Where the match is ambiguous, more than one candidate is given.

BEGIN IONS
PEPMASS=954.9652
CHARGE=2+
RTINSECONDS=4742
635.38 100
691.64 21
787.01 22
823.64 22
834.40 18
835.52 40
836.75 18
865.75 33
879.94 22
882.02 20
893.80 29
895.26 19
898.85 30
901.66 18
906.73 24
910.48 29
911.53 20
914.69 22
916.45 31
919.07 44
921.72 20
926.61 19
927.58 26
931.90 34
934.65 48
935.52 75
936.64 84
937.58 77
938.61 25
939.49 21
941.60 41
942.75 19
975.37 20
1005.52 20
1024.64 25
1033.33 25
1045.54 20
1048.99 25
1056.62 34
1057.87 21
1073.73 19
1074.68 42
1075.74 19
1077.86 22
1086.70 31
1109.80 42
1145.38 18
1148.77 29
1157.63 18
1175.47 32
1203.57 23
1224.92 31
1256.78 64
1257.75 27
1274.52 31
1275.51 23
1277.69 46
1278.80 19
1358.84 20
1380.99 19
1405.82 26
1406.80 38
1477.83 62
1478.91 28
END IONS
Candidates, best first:
- GFQVAEEDVVTVMLEDK [very strong]
Elemental formula: C83H133N19O30S
Calculated monoisotopic mass: 1907.9186 Da
Precursor error: -1.5 ppm
Explained intensity: 29%
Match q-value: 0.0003
Measured neutral mass: 1907.916 Da
Fragment ions:
- y5, 635.38
- y7, 835.52
- y16^2, 926.61
- y8, 934.65
- b10-H2O, 1056.62
- b10, 1074.68
- b10 iso1, 1075.74
- y10, 1148.77
- b11-H2O, 1157.63
- y11, 1277.69
- y11 iso1, 1278.80
- b13, 1405.82
- y12, 1406.80
- y13, 1477.83
- y13 iso1, 1478.91

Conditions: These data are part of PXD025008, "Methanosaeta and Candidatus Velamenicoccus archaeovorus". Sample conditions: run type: fraction series; organism: Methanosaeta and Candidatus Velamenicoccus archaeovorus (enrichment culture); material: cells; medium: methanogenic medium with limonene as carbon source; fraction: gel slice 10. Proteins were subjected to digestion with trypsin. Fragmentation: CID; instrument: LTQ Orbitrap Velos. Fragment masses are of low resolution, good to about 0.5 m/z.